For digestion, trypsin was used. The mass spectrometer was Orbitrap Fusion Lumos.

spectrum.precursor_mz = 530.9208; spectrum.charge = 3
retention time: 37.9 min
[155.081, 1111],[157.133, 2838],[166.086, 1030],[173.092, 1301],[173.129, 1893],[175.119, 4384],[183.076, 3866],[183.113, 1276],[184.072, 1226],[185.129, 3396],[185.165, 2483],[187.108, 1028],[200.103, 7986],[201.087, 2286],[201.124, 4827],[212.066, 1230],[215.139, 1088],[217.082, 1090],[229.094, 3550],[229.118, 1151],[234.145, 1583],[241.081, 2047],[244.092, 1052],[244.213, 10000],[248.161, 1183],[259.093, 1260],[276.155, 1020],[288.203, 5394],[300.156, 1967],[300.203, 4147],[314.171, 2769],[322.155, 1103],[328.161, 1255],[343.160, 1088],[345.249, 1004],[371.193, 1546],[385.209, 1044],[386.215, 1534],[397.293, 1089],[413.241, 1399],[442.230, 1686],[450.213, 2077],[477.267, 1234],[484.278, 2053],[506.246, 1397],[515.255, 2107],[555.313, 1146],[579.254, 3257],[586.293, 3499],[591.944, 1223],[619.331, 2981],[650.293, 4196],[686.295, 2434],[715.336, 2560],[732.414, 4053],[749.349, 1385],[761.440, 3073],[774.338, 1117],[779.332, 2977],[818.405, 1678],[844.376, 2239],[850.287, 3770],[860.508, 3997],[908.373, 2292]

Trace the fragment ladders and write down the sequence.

Since the precursor at m/z 530.9208 has charge 3+, its neutral mass is 1589.741 Da.

Reading from the C-terminal end, the y series starts at water plus a proton (19.018):
y1 175.119: +156.101 = R
y2 322.155: +147.036 = M(+15.99)
y3 450.213: +128.058 = Q
y4 579.254: +129.041 = E
y5 650.293: +71.039 = A
y6 779.332: +129.039 = E
y7 908.373: +129.041 = E
From: last y ion; to: whole peptide (MH+); difference: 682.37 = an unread stretch

b series | from N-terminus | start H+ (1.007):
b2 185.129: +184.122 = a mass that would fit A + L/I
b3 314.171: +129.042 = E
b4 413.241: +99.070 = V
b5 484.278: +71.037 = A
b6 555.313: +71.035 = A

From b 555.313, y 908.373 and the neutral mass: 128.07 = Q

So far the sequence reads <184.122>EVAAQEEAEQM[+15.9949]R, with masses in place of the unread parts.

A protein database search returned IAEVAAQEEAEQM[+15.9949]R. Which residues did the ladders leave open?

IA weighs 184.121, for the gap of 184.122.
The peptide's calculated mass is 1589.736 Da.

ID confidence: very strong
What each peak is:
175.119 y1
322.155 y2
450.213 y3
579.254 y4
650.293 y5
779.332 y6
908.373 y7
185.129 b2
314.171 b3
413.241 b4
484.278 b5
555.313 b6
386.215 y3-CH4SO
515.255 y4-CH4SO
586.293 y5-CH4SO
715.336 y6-CH4SO
844.376 y7-CH4SO
157.133 a2
300.156 internal-AEV
371.193 internal-AEVA